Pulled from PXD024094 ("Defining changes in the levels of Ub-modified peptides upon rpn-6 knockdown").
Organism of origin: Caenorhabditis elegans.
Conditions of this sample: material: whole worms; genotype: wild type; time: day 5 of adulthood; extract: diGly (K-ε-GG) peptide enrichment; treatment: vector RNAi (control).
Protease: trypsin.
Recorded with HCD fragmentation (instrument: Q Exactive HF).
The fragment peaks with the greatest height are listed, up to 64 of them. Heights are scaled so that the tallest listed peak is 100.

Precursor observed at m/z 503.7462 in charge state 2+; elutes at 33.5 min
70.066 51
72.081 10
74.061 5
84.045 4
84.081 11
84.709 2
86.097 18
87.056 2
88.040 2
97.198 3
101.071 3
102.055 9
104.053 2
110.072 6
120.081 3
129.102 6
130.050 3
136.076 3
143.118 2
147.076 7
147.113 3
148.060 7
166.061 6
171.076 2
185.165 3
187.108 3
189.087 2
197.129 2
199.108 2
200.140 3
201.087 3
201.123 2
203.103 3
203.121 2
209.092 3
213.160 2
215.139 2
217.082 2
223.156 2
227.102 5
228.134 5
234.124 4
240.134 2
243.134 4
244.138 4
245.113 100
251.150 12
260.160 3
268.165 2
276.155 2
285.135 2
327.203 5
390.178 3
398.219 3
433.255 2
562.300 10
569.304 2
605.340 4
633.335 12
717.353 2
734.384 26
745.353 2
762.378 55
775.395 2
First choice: RYLEAEPE 0.95
Modifications: none
Elemental formula: C44H67N11O16
Calculated mass: 1005.4767 Da
Precursor mass error: +1.1 ppm
Bond coverage: 5 of 7
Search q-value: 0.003
Neutral mass: 1005.478 Da
Order not shown by the fragments: R1-L3
Labelled peaks: y2 at 245.113 | b6 at 762.378 | P immonium at 70.066 | a6 at 734.384 | L/I immonium at 86.097 | b5 at 633.335 | b4 at 562.300 | E immonium at 102.055 | y1 at 148.060 | y2-H2O at 227.102 | E-H2O immonium at 84.045 | int LE at 243.134 | a5 at 605.340 | y1-H2O at 130.050 | Y immonium at 136.076 | int EA at 201.087 | int LE-CO at 215.139 | b3 at 433.255 | b6-NH3 at 745.353